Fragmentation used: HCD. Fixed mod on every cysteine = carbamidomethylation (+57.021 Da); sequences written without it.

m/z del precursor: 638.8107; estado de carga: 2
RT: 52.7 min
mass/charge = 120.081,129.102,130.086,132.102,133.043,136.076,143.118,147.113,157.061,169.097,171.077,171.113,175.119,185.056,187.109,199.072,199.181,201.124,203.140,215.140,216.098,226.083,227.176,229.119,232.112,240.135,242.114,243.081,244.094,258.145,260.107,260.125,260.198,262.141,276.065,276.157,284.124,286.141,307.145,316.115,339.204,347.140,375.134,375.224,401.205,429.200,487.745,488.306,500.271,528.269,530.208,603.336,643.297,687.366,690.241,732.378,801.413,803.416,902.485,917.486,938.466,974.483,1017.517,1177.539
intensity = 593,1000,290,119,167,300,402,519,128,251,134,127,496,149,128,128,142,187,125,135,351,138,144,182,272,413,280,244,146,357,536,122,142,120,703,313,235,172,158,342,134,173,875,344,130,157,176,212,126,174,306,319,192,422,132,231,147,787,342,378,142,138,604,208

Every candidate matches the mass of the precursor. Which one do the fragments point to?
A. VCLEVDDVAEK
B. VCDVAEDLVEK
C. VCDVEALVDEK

Final answer: B, VCDVAEDLVEK. Series b and y, matched ions: 5 for A, 12 for B and 9 for C.

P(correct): 99%
Fragment assignments: y1 147.11 | y2 276.16 | y3 375.22 | y4 488.31 | y5 603.34 | y6 732.38 | y7 803.42 | y8 902.49 | y9 1017.52 | y10 1177.54 | b2 260.11 | b3 375.13 | y1-H2O 129.10 | y1-NH3 130.09 | y2-H2O 258.15 | a2 232.11 | a3 347.14 | internal DVA 286.14 | internal AED 316.12 | internal AEDL 429.20 | imm(C(cam)) 133.04